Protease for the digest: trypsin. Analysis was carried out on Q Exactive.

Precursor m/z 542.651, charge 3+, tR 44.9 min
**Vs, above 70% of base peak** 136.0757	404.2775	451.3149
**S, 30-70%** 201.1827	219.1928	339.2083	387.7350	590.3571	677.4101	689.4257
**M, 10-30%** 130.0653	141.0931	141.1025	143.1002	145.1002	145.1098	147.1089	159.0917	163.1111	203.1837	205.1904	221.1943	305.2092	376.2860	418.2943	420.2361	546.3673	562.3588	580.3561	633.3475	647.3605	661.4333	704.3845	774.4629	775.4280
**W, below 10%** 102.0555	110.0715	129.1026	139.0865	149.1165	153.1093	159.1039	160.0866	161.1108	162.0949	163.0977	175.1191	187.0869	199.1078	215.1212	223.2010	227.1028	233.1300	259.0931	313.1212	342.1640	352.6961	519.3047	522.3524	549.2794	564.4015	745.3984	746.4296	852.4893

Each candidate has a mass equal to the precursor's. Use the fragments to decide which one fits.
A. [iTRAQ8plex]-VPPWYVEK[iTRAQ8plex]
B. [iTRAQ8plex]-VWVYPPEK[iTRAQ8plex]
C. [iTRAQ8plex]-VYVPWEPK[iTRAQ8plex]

B

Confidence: 0.99
Matched peaks: [(102.0555, "imm E"), (136.0757, "imm Y"), (159.0917, "imm W"), (199.1078, "internal PE-CO"), (227.1028, "internal PE"), (305.2092, "whole tag"), (339.2083, "y3 2+"), (376.2860, "a1"), (387.7350, "y4 2+"), (404.2775, "b1"), (451.3149, "y1"), (562.3588, "a2"), (580.3561, "y2"), (590.3571, "b2"), (661.4333, "a3"), (677.4101, "y3"), (689.4257, "b3"), (774.4629, "y4"), (852.4893, "b4")]